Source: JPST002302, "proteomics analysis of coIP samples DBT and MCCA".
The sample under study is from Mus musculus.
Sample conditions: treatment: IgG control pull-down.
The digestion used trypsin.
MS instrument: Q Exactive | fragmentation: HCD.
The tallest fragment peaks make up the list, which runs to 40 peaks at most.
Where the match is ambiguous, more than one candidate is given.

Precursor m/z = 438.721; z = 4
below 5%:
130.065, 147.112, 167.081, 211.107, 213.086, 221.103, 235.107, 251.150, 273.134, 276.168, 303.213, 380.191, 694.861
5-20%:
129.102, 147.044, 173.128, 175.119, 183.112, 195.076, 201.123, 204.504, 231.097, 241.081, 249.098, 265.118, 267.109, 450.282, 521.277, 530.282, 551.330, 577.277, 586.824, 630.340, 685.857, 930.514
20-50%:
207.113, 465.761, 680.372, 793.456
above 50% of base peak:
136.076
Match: AYEESLEHLETFKR (prob. 99%)
PTMs: none; Chemical formula: C78H118N20O26; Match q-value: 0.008
Annotation: 136.076 -> immonium Y; 173.128 -> SL-CO internal; 175.119 -> y1; 183.112 -> SL-H2O internal; 201.123 -> SL internal; 207.113 -> a2; 213.086 -> ET-H2O internal; 231.097 -> ET internal; 235.107 -> b2; 249.098 -> EH-H2O internal; 251.150 -> HL internal; 267.109 -> EH internal; 276.168 -> y4 2+; 303.213 -> y2; 380.191 -> LEH internal; 450.282 -> y3; 465.761 -> y7 2+; 521.277 -> y8-H2O 2+; 530.282 -> y8 2+; 551.330 -> y4; 586.824 -> y9 2+; 630.340 -> y10 2+; 680.372 -> y5; 685.857 -> y11-H2O 2+; 694.861 -> y11 2+; 793.456 -> y6; 930.514 -> y7